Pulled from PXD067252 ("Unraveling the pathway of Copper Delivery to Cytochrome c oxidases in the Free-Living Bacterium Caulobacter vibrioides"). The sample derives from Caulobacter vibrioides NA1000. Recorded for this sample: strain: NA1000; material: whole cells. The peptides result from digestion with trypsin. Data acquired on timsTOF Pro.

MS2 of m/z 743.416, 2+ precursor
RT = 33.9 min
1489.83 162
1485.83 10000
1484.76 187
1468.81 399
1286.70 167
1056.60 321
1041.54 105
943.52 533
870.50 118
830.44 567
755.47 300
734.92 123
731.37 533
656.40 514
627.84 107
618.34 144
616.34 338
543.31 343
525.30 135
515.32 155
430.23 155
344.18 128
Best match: KATELLVDEVAAAR
Probability correct: 90%
Theoretical neutral mass: 1484.8199 Da | Bonds covered: 6 of 13 | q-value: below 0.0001 | Source protein: Multifunctional fusion protein (ribA, A0A0H3C6U2) | Taxon: Caulobacter vibrioides
Ion assignments:
1489.83 162 = ?
1485.83 10000 = prec
1484.76 187 = ?
1468.81 399 = ?
1286.70 167 = y12
1056.60 321 = y10
1041.54 105 = ?
943.52 533 = y9
870.50 118 = b8
830.44 567 = y8
755.47 300 = b7
734.92 123 = ?
731.37 533 = y7
656.40 514 = b6
627.84 107 = ?
618.34 144 = ?
616.34 338 = y6
543.31 343 = b5
525.30 135 = b5-H2O
515.32 155 = a5
430.23 155 = b4
344.18 128 = internal TEL